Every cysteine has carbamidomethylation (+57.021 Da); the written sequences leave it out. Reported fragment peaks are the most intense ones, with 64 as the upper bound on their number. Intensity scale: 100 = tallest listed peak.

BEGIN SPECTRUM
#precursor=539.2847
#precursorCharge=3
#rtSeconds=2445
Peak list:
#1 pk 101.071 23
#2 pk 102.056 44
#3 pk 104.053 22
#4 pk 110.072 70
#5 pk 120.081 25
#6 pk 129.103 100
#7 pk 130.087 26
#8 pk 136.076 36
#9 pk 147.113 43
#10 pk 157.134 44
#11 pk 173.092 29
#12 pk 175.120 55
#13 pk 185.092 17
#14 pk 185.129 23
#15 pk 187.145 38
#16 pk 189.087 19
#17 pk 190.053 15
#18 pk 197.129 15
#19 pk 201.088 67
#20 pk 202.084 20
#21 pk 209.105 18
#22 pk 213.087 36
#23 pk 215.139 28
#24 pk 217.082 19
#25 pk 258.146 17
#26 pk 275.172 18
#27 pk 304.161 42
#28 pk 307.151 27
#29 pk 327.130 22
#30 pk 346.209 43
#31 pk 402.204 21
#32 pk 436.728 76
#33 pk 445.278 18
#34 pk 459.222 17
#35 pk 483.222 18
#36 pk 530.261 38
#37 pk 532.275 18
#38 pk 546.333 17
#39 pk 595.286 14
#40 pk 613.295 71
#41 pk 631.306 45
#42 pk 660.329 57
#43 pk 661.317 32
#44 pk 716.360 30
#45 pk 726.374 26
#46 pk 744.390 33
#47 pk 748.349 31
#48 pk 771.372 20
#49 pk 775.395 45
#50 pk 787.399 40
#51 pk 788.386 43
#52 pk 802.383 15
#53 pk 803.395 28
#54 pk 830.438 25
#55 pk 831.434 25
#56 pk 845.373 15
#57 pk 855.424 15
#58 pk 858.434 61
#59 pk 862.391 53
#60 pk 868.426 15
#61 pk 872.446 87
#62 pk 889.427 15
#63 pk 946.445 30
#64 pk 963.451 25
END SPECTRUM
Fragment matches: 129.103 is y1-H2O | 872.446 is y8 | 436.728 is y8²⁺ | 613.295 is b6-H2O | 631.306 is b6 | 775.395 is y7 | 147.113 is y1 | 346.209 is y3 | 530.261 is b5 | 744.390 is b7 | 307.151 is b6-H2O²⁺ | 726.374 is b7-H2O | 130.087 is y1-NH3 | 101.071 is immonium Q | 327.130 is int. PDN | 445.278 is y4 | 275.172 is y2 | 258.146 is y2-NH3 | 459.222 is b4 | 855.424 is y8-NH3
Match: KSDQATLPDNTVAQK
ID confidence: 90%
PTMs: none
Precursor error: +6.8 ppm
Matched intensity: 37%
Bond coverage: 9 of 14
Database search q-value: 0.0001
Precursor neutral mass: 1614.832 Da
Order taken from the database: K1-Q4, D9-T11

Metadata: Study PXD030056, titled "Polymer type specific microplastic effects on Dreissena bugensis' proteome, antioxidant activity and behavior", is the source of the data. Sampled organism(s): Dreissena rostriformis bugensis. Conditions of this sample: material: digestive gland. The proteins were cleaved with trypsin. The instrument was Q Exactive HF-X.